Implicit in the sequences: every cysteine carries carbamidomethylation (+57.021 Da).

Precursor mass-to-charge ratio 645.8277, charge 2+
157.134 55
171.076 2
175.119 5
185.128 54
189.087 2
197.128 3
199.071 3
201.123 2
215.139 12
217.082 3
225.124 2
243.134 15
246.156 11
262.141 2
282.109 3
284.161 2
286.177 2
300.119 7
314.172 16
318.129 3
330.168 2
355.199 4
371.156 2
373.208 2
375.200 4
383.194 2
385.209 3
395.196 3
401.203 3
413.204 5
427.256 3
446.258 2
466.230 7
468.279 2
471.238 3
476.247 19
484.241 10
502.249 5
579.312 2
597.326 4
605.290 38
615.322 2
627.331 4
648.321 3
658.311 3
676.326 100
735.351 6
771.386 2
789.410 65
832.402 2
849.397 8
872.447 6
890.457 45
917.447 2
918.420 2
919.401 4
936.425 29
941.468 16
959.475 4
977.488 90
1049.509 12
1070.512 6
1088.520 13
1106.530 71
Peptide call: ALESTLAETEAR (0.99)
Modified residues: none
Monoisotopic mass: 1289.6463 Da
Precursor mass error: -4.2 ppm
Bonds covered: 10 of 11
Neutral mass: 1289.641 Da
Peptide ends: one end was not made by the enzyme
Peak annotations: [(157.134, "a2"), (171.076, "internal ST-H2O"), (175.119, "y1"), (185.128, "b2"), (189.087, "internal ST"), (197.128, "internal TL-H2O"), (199.071, "internal ES-H2O"), (215.139, "internal TL"), (217.082, "internal ES"), (225.124, "internal LE-H2O"), (243.134, "internal LE"), (246.156, "y2"), (286.177, "a3"), (300.119, "internal EST-H2O"), (314.172, "b3"), (318.129, "internal EST"), (330.168, "internal LES"), (373.208, "a4"), (375.200, "y3"), (383.194, "b4-H2O"), (401.203, "b4"), (476.247, "y4"), (484.241, "b5-H2O"), (502.249, "b5"), (597.326, "b6-H2O"), (605.290, "y5"), (658.311, "y6-H2O"), (676.326, "y6"), (789.410, "y7"), (872.447, "y8-H2O"), (890.457, "y8"), (959.475, "y9-H2O"), (977.488, "y9"), (1088.520, "y10-H2O"), (1106.530, "y10")]

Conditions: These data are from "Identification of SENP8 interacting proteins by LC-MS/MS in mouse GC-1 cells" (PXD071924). The sample was obtained from Mus musculus. Conditions of this sample: strain: GC-1 spermatogonial cell line; material: cell lysate; extract: anti-Flag immunoprecipitation, in-gel digest. Proteins were cut into peptides with trypsin. Data were collected on Orbitrap Fusion Lumos. Note that fragments of known charge are reported as if singly charged.